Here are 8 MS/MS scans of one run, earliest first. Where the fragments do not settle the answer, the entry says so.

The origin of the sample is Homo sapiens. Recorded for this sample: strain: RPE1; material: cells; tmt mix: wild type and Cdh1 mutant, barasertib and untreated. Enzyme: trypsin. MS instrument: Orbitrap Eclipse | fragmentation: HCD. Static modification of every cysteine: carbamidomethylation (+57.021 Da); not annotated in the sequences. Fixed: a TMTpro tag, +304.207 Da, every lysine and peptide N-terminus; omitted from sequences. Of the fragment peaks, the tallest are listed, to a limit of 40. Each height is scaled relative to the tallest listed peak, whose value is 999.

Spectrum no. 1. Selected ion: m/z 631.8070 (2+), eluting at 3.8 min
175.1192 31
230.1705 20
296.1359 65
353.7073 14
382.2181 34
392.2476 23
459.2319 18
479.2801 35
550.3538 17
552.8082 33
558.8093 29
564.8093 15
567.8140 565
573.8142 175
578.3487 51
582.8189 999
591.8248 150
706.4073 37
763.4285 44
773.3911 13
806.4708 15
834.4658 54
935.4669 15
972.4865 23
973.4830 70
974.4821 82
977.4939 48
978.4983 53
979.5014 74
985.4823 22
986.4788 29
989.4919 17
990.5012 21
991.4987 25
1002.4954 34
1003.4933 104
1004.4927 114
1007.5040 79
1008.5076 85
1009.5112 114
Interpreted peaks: y1 = 175.1192; b1 = 392.2476; b2 = 479.2801; b3 = 578.3487; b4 = 706.4073; b5 = 763.4285; b6 = 834.4658; y5-H3PO4 = 459.2319; y8-H3PO4 = 773.3911; a3 = 550.3538; a6 = 806.4708; prec-H3PO4^2+ = 582.8189
Interpretation: SSVQGASS[+79.9663]R
How sure: low, 60%
Lower-ranked matches: SSVQGAS[+79.9663]SR (low, 40%)
From protein: BAG family molecular chaperone regulator 3 (BAG3, O95817)
Residues: 268-276
Precursor neutral mass: 1261.599 Da

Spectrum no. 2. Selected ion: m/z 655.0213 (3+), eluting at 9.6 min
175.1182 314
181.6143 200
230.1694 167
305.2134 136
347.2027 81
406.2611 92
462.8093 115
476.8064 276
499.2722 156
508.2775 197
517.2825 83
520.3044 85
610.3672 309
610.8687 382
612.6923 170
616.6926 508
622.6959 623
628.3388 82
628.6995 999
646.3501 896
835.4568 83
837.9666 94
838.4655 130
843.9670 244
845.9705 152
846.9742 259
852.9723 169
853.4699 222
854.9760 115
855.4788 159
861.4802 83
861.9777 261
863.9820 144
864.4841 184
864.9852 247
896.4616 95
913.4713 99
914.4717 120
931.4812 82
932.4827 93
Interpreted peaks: y1 = 175.1182; y3 = 347.2027; y6 = 646.3501; b1 = 406.2611; b2 = 520.3044; b3^2+ = 476.8064; y6-H2O = 628.3388; y9-H3PO4 = 913.4713; b6-H3PO4^2+ = 610.3672; tag ion = 305.2134; b6-H3PO4^2+ M+1 = 610.8687
Interpretation: TNKPST[+79.9663]PTTATR
How sure: medium, 80%
Lower-ranked matches: TNKPS[+79.9663]TPTTATR (very low, 15%)
From protein: Spastin (SPAST, Q9UBP0)
Residues: 298-309
Precursor neutral mass: 1962.042 Da

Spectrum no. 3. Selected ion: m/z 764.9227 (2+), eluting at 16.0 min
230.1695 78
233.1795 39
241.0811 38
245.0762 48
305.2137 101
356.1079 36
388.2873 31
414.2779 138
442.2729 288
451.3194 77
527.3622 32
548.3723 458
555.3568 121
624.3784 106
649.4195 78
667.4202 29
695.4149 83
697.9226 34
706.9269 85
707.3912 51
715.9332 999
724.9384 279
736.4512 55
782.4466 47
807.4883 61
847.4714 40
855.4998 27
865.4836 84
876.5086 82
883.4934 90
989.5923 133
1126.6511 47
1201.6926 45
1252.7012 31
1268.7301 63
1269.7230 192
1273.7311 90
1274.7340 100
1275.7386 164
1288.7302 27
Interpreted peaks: y1 = 451.3194; y2 = 548.3723; y3 = 649.4195; y4 = 736.4512; y5 = 807.4883; b1 = 442.2729; b2 = 555.3568; y6-H3PO4 = 876.5086; y7-H3PO4 = 989.5923; b3-H3PO4 = 624.3784; b4-H3PO4 = 695.4149; b5-H3PO4 = 782.4466; b6-H3PO4 = 883.4934; a1 = 414.2779; a2 = 527.3622; prec-H3PO4^2+ = 715.9332; tag ion = 305.2137
Interpretation: HLS[+79.9663]ASTPK
How sure: high, 99%
Share of listed intensity explained: 64%
Bond coverage: 7 of 7
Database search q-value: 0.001
From protein: Protein capicua homolog (CIC, Q96RK0)
Residues: 662-669
Precursor neutral mass: 1527.831 Da
Order taken from the database: none

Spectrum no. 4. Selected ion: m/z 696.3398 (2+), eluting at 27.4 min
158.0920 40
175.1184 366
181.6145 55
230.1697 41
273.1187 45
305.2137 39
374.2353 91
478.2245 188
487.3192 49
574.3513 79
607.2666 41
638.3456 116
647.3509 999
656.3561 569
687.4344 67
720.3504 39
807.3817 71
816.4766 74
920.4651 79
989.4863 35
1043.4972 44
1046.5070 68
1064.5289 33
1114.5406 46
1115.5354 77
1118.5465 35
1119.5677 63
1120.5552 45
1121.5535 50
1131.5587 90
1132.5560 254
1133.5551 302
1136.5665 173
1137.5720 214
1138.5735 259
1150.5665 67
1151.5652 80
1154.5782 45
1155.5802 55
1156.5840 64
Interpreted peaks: y1 = 175.1184; y4 = 478.2245; y5 = 607.2666; y6 = 720.3504; y7 = 807.3817; y8 = 920.4651; y1-NH3 = 158.0920; y2-NH3 = 273.1187; b2-H3PO4 = 487.3192; b3-H3PO4 = 574.3513; b4-H3PO4 = 687.4344; b5-H3PO4 = 816.4766; prec-H3PO4^2+ = 647.3509; tag ion = 305.2137
Interpretation: S[+79.9663]LSLESTDR
How sure: high, 99%
Share of listed intensity explained: 42%
Bond coverage: 6 of 8
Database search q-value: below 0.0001
From protein: Serine/threonine-protein kinase MRCK alpha (CDC42BPA, Q5VT25)
Residues: 1719-1727
Precursor neutral mass: 1390.665 Da
Order taken from the database: S6-D8

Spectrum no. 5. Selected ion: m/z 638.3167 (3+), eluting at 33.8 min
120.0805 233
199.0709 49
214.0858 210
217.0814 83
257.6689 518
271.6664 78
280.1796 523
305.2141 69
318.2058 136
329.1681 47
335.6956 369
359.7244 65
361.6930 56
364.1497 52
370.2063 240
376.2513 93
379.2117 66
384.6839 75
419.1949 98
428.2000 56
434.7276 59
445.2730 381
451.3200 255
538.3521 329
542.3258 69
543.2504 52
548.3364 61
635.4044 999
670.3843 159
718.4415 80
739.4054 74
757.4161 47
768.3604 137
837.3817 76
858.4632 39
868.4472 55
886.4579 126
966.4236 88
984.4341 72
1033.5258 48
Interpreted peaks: y1 = 451.3200; y2 = 538.3521; y3 = 635.4044; y3^2+ = 318.2058; b1 = 376.2513; b2 = 543.2504; b4 = 768.3604; b6 = 984.4341; y4-CH4SO = 718.4415; b2-H3PO4 = 445.2730; b3-H3PO4 = 542.3258; b4-H3PO4 = 670.3843; b5-H3PO4 = 757.4161; b5-H2O = 837.3817; b6-H3PO4 = 886.4579; b6-H2O = 966.4236; b7-H3PO4 = 1033.5258; int. SE-H2O = 199.0709; int. SE = 217.0814; int. SEF = 364.1497; Imm-F = 120.0805; tag ion = 305.2141
Interpretation: AS[+79.9663]PQSEFM[+15.9949]PSK
How sure: high, 99%
Share of listed intensity explained: 57%
Bond coverage: 7 of 10
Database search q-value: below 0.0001
From protein: Anillin (ANLN, Q9NQW6)
Residues: 791-801
Precursor neutral mass: 1911.928 Da
Order taken from the database: P3-Q4, S5-E6, F7-M8

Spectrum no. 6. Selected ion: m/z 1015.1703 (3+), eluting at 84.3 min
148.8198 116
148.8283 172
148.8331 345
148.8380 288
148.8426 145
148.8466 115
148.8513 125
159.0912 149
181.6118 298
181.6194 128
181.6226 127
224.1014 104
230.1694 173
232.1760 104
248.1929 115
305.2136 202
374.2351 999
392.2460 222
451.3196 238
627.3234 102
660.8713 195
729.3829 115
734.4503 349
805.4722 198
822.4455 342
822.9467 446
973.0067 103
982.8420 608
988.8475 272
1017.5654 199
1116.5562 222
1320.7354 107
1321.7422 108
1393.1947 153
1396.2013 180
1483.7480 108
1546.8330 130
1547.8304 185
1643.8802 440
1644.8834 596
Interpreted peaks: y1 = 451.3196; y3 = 734.4503; y6 = 1017.5654; y8 = 1320.7354; y8^2+ = 660.8713; y10 = 1546.8330; y11 = 1643.8802; y11^2+ = 822.4455; b5-H3PO4 = 729.3829; b9-H3PO4 = 1116.5562; int. PPEFR = 627.3234; Imm-W = 159.0912; tag ion = 305.2136; y11^2+ M+1 = 822.9467; y8 M+1 = 1321.7422; y10 M+1 = 1547.8304; y11 M+1 = 1644.8834
Interpretation: S[+79.9663]PNGSSSVNWPPEFRPGEPWK
How sure: very low, 35%
Lower-ranked matches: SPNGS[+79.9663]SSVNWPPEFRPGEPWK (very low, 30%); SPNGSS[+79.9663]SVNWPPEFRPGEPWK (very low, 15%); SPNGSSS[+79.9663]VNWPPEFRPGEPWK (very low, 10%)
From protein: Trinucleotide repeat-containing gene 6A protein (TNRC6A, Q8NDV7)
Residues: 1599-1619
Precursor neutral mass: 3042.489 Da

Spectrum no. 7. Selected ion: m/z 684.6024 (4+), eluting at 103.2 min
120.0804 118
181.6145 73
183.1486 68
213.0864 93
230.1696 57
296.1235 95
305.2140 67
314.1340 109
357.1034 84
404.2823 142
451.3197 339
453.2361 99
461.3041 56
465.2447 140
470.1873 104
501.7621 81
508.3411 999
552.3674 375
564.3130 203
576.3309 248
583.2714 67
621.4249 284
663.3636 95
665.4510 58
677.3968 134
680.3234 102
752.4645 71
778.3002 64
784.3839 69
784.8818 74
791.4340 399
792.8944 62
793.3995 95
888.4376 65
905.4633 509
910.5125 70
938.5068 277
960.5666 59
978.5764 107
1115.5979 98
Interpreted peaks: y1 = 451.3197; y2 = 508.3411; y3 = 621.4249; y4 = 752.4645; b1 = 404.2823; b2 = 461.3041; b3 = 576.3309; b4 = 663.3636; b6 = 905.4633; b8 = 1115.5979; b6-NH3 = 888.4376; tag ion = 305.2140
Interpretation: VGDSQNPLLS[+79.9663]DGDLSTMIGK
How sure: medium, 70%
Lower-ranked matches: VGDSQNPLLSDGDLS[+79.9663]TMIGK (very low, 20%); VGDSQNPLLSDGDLST[+79.9663]MIGK (very low, 10%)
From protein: Transcription initiation factor IIB (GTF2B, Q00403)
Residues: 67-86
Precursor neutral mass: 2734.380 Da

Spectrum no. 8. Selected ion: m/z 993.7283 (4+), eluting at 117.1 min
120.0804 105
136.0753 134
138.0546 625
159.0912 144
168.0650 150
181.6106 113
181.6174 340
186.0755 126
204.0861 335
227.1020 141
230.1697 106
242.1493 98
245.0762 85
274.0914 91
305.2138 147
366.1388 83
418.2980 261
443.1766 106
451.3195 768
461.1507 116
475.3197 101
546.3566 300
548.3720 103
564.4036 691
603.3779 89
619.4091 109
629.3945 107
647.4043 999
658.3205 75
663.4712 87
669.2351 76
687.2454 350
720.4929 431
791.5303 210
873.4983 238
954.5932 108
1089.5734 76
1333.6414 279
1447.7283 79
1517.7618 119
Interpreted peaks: y1 = 451.3195; y2 = 564.4036; y3 = 663.4712; y4 = 720.4929; y5 = 791.5303; y6 = 954.5932; b1 = 418.2980; b2 = 475.3197; b3 = 546.3566; b4 = 647.4043; b6 = 873.4983; b8 = 1089.5734; b10 = 1333.6414; b12 = 1517.7618; b4-H2O = 629.3945; a4 = 619.4091; int. PE = 227.1020; int. LQ = 242.1493; int. DE = 245.0762; int. PETD = 443.1766; int. TDED = 461.1507; int. PETDED = 687.2454; Imm-Y = 136.0753; Imm-W = 159.0912; tag ion = 305.2138
Interpretation: LGATPETDEDLAWDS[+79.9663]DNDSSSSVLQYAGVLK
How sure: very low, 20%
Lower-ranked matches: LGATPETDEDLAWDSDNDSSSS[+79.9663]VLQYAGVLK (very low, 20%); LGATPETDEDLAWDSDNDS[+79.9663]SSSVLQYAGVLK (very low, 20%); LGATPETDEDLAWDSDNDSS[+79.9663]SSVLQYAGVLK (very low, 15%); anything else (very low, 25%)
Precursor neutral mass: 3970.884 Da